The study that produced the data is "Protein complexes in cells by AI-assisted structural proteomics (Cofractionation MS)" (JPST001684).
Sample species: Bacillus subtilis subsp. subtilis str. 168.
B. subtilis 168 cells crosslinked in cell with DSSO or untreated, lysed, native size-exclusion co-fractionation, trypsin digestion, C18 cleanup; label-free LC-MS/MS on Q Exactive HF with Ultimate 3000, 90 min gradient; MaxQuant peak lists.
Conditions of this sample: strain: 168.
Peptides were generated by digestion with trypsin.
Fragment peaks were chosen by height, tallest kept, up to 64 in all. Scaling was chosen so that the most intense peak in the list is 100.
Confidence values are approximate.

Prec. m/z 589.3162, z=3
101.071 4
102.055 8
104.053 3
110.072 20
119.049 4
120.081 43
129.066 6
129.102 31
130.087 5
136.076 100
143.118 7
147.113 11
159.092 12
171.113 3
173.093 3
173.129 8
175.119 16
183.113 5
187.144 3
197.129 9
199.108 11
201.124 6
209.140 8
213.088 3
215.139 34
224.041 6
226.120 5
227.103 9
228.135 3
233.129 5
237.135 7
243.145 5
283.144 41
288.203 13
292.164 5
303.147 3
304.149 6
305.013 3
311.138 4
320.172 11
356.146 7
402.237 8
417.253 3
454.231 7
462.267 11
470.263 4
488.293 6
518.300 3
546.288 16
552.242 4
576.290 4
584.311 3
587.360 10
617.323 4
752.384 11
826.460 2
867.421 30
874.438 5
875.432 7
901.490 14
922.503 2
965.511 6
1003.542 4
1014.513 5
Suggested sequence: HVGEEVTIGAWVANKR - 90%
Modified residues: none
Calculated monoisotopic mass: 1764.9271 Da
Matched intensity: 16%
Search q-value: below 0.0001
From protein: Asparagine--tRNA ligase (asnS, P39772)
Protein positions: 11-26
Taxon: Bacillus subtilis
Order not shown by the fragments: H1-V2, G3-E5, V6-I8, G9-W11, N14-K15
Assigned peaks: E immonium = 102.055, H immonium = 110.072, W immonium = 159.092, y1 = 175.119, a2 = 209.140, b2 = 237.135, y3 = 417.253, y4 = 488.293, b5 = 552.242, y5 = 587.360, y8 = 901.490